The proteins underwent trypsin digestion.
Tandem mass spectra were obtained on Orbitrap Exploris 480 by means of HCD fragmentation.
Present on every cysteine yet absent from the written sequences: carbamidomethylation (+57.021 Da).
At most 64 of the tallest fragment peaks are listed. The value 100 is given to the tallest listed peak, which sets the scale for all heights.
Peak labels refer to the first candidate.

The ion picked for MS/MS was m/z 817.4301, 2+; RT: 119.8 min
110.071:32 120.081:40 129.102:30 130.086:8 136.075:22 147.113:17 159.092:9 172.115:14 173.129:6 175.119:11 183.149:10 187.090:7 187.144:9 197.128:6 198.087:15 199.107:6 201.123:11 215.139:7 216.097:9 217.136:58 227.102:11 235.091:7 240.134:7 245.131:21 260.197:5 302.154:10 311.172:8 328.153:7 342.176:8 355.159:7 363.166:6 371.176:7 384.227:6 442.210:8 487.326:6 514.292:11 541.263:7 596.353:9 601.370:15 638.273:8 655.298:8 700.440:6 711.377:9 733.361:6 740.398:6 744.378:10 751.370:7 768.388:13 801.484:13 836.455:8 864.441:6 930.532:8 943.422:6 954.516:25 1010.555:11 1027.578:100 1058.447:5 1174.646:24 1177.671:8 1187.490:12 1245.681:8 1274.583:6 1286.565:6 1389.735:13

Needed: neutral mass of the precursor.
That works out to 1632.846 Da: (m/z − 1.00728) × 2.

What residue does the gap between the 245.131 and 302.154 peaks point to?
Taking the difference yields 57.023, in agreement with glycine (G), residue mass 57.021.

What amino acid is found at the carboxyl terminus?
K, that is, lysine.

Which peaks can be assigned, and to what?
147.113 y1+ +K
260.197 y2+ +L
487.326 y4+ +NL
601.370 y5+ +N
700.440 y6+ +V
801.484 y7+ +T
930.532 y8+ +E
1027.578 y9+ +P
514.292 y9++
1174.646 y10+ +F
1245.681 y11+ +A
1389.735 y13+ +GS
245.131 b2+ +ML
302.154 b3+ +G
129.102 y1-H2O+
130.086 y1-NH3+
1010.555 y9-NH3+
371.176 b4-H2O+
442.210 b5-H2O+
217.136 a2+
173.129 int TV-CO
198.087 int GSA-H2O
199.107 int PE-CO
201.123 int TV
216.097 int GSA
227.102 int PE
328.153 int PET
342.176 int NNL
363.166 int GSAF
541.263 int PETVN
120.081 Imm-F

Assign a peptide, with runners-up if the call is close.
MLGSAFPETVNNLLK
How sure: 99%
Lower-ranked matches: -
Further peaks fit a co-eluting peptide: TFHEEEGIDEVIVPLPTWNAR [z=3] - y1+ 175.119, y6+ 744.378, y8+ 954.516, b9+ 1058.447, b10+ 1187.490